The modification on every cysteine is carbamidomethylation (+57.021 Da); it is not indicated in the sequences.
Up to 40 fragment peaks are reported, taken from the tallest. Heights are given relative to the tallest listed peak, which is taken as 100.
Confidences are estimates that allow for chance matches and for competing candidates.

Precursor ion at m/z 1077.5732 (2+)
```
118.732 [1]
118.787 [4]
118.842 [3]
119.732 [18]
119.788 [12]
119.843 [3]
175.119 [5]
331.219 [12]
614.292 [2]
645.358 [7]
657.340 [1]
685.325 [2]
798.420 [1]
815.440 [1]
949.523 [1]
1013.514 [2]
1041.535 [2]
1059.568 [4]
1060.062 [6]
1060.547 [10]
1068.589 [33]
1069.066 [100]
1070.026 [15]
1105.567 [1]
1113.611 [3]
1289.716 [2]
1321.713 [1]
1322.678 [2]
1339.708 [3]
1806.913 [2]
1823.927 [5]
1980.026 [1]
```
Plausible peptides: {"QQLNFALPEGASIKPNDRR": "probable"}
Modified residues: none
Intensity explained: 53%
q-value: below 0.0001
Observed mass: 2153.132 Da
Residues whose order the peaks leave open: L3-L7, P8-E9, G10-K14, P15-D17
Annotated peaks:
1069.066	prec-NH3^2
331.219	y2
175.119	y1
1823.927	b17
1113.611	y10
1339.708	y12
1322.678	y12-NH3
614.292	b5-NH3
1041.535	b9
685.325	b6-NH3
1806.913	b17-NH3
815.440	b7
657.340	y5
1980.026	b18
798.420	b7-NH3
949.523	y17^2

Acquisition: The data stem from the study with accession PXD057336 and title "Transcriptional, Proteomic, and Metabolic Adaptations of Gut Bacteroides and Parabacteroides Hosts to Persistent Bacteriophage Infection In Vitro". The proteins had been digested by trypsin. Instrument: Orbitrap Exploris 480 (fragmentation by HCD).